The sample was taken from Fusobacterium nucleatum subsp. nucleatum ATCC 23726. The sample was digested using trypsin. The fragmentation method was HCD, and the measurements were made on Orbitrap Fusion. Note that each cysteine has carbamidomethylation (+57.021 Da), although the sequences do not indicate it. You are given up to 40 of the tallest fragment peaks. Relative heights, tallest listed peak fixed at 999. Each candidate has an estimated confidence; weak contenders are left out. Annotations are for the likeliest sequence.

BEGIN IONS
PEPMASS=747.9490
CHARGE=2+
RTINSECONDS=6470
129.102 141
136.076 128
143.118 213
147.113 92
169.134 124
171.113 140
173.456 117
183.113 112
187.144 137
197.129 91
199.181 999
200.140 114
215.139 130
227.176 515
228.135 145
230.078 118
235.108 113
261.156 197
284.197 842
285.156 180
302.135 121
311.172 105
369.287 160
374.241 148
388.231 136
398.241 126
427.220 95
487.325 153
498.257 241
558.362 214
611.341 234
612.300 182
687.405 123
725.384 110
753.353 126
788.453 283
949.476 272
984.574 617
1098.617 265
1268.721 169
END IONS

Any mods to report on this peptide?
Nope.

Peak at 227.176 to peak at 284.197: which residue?
They sit 57.021 apart, and that matches glycine (G) (residue mass 57.021).

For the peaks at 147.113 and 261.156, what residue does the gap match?
Observed 114.043, residue mass 114.043, matched to asparagine (N).

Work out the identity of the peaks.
[(147.113, "y1 +K"), (261.156, "y2 +N"), (374.241, "y3 +L"), (487.325, "y4 +L"), (558.362, "y5 +A"), (687.405, "y6 +E"), (788.453, "y7 +T"), (984.574, "y9 +PV"), (1098.617, "y10 +N"), (1268.721, "y12 +GI"), (227.176, "b2 +II"), (284.197, "b3 +G"), (129.102, "y1-H2O"), (199.181, "a2"), (143.118, "int. IG-CO"), (169.134, "int. PV-CO"), (171.113, "int. IG"), (197.129, "int. PV"), (200.140, "int. IN-CO"), (228.135, "int. IN"), (285.156, "int. GIN"), (302.135, "int. TEA"), (311.172, "int. NPV"), (398.241, "int. IGIN"), (427.220, "int. PVTE"), (498.257, "int. PVTEA"), (611.341, "int. PVTEAL")]

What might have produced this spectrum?
  IIGINPVTEALLNK | near certain, 99%

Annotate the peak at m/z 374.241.
Ion y3 is the peak at m/z 374.241: the last 3 residues (LNK), charge 1+.

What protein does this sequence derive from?
RNA methyltransferase, TrmH family, group 3 (trmH, D5REJ5), residues 4 to 17.